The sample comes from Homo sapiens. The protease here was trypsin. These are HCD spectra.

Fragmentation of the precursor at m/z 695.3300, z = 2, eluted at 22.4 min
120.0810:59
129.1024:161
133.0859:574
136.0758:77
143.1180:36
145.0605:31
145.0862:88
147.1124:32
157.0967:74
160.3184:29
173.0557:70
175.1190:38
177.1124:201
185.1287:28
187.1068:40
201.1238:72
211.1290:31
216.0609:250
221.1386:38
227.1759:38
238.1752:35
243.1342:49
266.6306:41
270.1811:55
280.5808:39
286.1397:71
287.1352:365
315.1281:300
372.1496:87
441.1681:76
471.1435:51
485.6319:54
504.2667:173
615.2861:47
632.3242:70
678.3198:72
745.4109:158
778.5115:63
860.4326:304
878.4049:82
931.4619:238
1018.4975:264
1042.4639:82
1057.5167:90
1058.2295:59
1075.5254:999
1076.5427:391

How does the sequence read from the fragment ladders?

Precursor record: m/z 695.3300 | charge 2+ | neutral mass 1388.645 Da.

In the y series, reading runs from the C-terminus and begins at water plus a proton (19.018):
y1 147.1124: +128.0946 = K
y? 504.2667: +357.1543 = an unassigned stretch
y? 632.3242: +128.0575 = Q
y? 745.4109: +113.0867 = L/I
y? 860.4326: +115.0217 = D
y? 931.4619: +71.0293 = A
y? 1018.4975: +87.0356 = S
y? 1075.5254: +57.0279 = G
Spacing between the final y ion and MH+: 314.13 = a gap that fits Q + W (order open)

The b-ion series, read from the N-terminus, with a start of 1.007 (one proton):
b? 216.0609: +215.0536 = an unassigned stretch
b? 315.1281: +99.0672 = V
b? 372.1496: +57.0215 = G

Combined: [gap 215.0536]VGSADLQ[gap 357.1543]K. These steps give only the mass of each gap. L is written for L/I.

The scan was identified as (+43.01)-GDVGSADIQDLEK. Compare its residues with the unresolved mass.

- (+43.01)-GD: calculated 215.054, observed 215.0536
- DLE: calculated 357.154, observed 357.1543
Total: 1388.642 Da calculated, 1388.645 Da from the precursor.

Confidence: confident, 99%
Assignments: 129.1024: y1-H2O, 145.0605: int GS, 147.1124: y1, 157.0967: int VG, 216.0609: b2, 243.1342: int LE, 287.1352: a3, 315.1281: b3, 372.1496: b4, 441.1681: b5-H2O, 504.2667: y4, 632.3242: y5, 745.4109: y6, 860.4326: y7, 931.4619: y8, 1018.4975: y9, 1057.5167: y10-H2O, 1075.5254: y10